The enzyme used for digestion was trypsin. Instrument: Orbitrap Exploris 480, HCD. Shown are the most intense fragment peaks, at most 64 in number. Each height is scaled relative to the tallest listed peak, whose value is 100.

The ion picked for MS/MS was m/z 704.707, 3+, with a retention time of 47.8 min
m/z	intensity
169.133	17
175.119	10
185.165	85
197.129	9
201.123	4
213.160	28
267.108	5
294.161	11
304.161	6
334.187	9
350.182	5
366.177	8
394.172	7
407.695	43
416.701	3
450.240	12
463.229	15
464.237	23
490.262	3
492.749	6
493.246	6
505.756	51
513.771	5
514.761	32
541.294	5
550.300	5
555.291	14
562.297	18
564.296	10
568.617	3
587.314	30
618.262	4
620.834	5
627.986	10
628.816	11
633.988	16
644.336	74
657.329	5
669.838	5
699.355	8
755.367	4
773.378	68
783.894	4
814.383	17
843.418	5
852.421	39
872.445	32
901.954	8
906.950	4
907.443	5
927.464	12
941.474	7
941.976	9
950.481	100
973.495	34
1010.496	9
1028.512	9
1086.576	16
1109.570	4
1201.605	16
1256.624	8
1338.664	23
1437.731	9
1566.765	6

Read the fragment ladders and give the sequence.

At charge 3+, a precursor m/z of 704.707 gives a neutral mass of 2111.099 Da.

Series: y; read from: C-terminus; start: water plus a proton (19.018):
y1 175.119: +156.101 = R
y2 304.161: +129.042 = E
y4 490.262: +186.101 = perhaps S + V (order unknown)
y5 587.314: +97.052 = P
y6 644.336: +57.022 = G
y7 773.378: +129.042 = E
y8 872.445: +99.067 = V
y9 973.495: +101.050 = T
y10 1086.576: +113.081 = L/I
y11 1201.605: +115.029 = D
y12 1338.664: +137.059 = H
y13 1437.731: +99.067 = V
y14 1566.765: +129.034 = E
Whole peptide (MH+) minus the last y ion: 545.34 = a gap (residues unknown)

That gives [545.34]EVHDLTVEGP[186.101]ER; these steps do not settle the rest. Read L as L or I.

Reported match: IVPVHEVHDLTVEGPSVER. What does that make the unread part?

IVPVH weighs 545.333, for the gap of 545.34.
SV weighs 186.100, for the gap of 186.101.
Peptide mass: 2111.101 Da (calculated).

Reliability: 99%
Annotation:
175.119: y1
304.161: y2
490.262: y4
587.314: y5
294.161: y5^2
644.336: y6
773.378: y7
872.445: y8
973.495: y9
1086.576: y10
1201.605: y11
1338.664: y12
669.838: y12^2
1437.731: y13
1566.765: y14
783.894: y14^2
852.421: y15^2
901.954: y16^2
950.481: y17^2
633.988: y17^3
213.160: b2
513.771: b9^2
620.834: b11^2
755.367: y7-H2O
843.418: y15-H2O^2
941.474: y17-H2O^2
941.976: y17-NH3^2
185.165: a2
169.133: internal-VP-CO
197.129: internal-VP
201.123: internal-TV
267.108: internal-HE
334.187: internal-PVH
366.177: internal-VHE
463.229: internal-PVHE
562.297: internal-PVHEV
699.355: internal-PVHEVH